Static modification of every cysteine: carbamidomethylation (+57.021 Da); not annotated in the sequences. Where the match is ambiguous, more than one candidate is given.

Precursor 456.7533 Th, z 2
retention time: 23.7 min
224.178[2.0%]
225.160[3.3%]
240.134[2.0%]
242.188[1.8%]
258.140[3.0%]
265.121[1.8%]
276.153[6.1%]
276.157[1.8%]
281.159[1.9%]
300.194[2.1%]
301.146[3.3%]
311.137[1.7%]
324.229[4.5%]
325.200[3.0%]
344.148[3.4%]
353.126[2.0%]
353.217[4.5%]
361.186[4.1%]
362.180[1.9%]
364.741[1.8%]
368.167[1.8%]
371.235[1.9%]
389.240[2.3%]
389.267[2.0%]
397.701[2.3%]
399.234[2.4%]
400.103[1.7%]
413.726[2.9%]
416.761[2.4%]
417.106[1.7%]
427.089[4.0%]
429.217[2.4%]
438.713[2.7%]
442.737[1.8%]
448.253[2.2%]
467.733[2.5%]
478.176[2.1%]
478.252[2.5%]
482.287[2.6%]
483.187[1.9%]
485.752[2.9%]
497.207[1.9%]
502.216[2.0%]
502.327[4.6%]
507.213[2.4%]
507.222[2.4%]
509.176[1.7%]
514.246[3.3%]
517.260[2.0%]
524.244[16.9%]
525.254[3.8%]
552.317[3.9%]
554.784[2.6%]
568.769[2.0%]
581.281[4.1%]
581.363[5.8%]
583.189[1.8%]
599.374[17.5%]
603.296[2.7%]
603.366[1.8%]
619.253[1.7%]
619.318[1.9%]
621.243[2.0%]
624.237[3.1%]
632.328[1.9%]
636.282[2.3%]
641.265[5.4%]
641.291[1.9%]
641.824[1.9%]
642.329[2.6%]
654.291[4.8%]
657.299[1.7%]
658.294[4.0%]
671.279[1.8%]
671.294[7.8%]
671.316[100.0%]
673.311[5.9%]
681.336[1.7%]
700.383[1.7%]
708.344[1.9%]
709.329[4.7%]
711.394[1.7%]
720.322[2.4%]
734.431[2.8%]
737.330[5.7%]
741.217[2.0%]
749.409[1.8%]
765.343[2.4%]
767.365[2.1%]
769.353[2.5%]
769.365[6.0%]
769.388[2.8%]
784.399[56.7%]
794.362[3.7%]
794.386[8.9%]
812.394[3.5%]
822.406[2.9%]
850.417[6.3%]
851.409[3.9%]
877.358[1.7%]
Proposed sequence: KLFYEGR
Chance of being right: 90%
Chemical formula: C43H65N11O11; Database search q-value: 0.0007; Precursor neutral mass: 911.492 Da; Order not shown by the fragments: E5-R7
What each peak is:
224.178 b2-H2O
225.160 b2-NH3
242.188 b2
311.137 internal-FY
361.186 y3
497.207 internal-FYEG
507.222 y4-NH3
524.244 y4
552.317 b4
654.291 y5-NH3
671.316 y5
767.365 y6-NH3
784.399 y6

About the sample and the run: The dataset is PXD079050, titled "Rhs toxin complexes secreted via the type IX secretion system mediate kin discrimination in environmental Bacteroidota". Organism of origin: Chryseobacterium nematophagum. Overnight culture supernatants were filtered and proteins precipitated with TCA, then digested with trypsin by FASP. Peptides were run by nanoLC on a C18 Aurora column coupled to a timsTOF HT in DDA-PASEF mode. Recorded for this sample: material: culture supernatant (secreted proteins); time: overnight culture; extract: TCA precipitation. Proteins were proteolysed with trypsin. Measurements were performed with timsTOF HT as the instrument.